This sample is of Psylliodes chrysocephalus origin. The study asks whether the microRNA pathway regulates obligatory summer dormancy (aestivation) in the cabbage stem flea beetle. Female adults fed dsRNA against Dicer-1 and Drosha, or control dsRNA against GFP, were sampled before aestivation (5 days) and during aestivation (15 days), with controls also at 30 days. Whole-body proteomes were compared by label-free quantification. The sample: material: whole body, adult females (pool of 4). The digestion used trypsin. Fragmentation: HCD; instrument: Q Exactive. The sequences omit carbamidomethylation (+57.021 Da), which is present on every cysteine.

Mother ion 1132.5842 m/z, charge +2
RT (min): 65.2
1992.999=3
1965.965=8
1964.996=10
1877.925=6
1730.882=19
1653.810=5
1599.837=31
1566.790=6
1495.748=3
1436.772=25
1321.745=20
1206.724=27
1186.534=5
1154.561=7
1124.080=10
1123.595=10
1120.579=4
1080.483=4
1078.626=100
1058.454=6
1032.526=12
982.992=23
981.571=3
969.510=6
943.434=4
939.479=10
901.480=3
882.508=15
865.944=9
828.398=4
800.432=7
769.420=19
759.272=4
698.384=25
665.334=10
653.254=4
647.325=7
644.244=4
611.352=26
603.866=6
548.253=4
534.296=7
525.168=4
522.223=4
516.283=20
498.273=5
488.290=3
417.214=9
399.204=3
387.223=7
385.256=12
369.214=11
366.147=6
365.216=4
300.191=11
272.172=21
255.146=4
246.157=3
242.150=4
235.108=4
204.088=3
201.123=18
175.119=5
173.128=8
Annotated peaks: 175.119 y(1); 272.172 y(2); 385.256 y(3); 611.352 y(5); 698.384 y(6); 769.420 y(7); 882.508 y(8); 981.571 y(9); 1078.626 y(10); 1206.724 y(11); 603.866 y(11) 2+; 1321.745 y(12); 1436.772 y(13); 1599.837 y(14); 1730.882 y(15); 865.944 y(15) 2+; 939.479 y(16) 2+; 1964.996 y(17); 982.992 y(17) 2+; 1032.526 y(18) 2+; 201.123 b(2); 300.191 b(3); 387.223 b(4); 534.296 b(5); 665.334 b(6); 828.398 b(7); 1058.454 b(9); 1186.534 b(10); 1495.748 b(13); 1566.790 b(14); 1653.810 b(15); 1992.999 b(18); 255.146 y(2)-NH3; 369.214 b(4)-H2O; 516.283 b(5)-H2O; 647.325 b(6)-H2O; 173.128 a(2); 1124.080 prec-NH3 2+; 235.108 internal SF; 366.147 internal SFM; 522.223 internal YDDK; 525.168 internal MYDD
First choice: SLVSFMYDDKPVLASPEIPR 99%
Mods: none
Intensity explained: 84%
Cleavages seen: 17 of 19
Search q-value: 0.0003
Protein match: Uncharacterized protein (PSYICH_LOCUS6820, A0A9P0GC37)
Taxon: Psylliodes chrysocephalus
Measured neutral mass: 2263.154 Da
Residues whose order the peaks leave open: S1-L2, P16-E17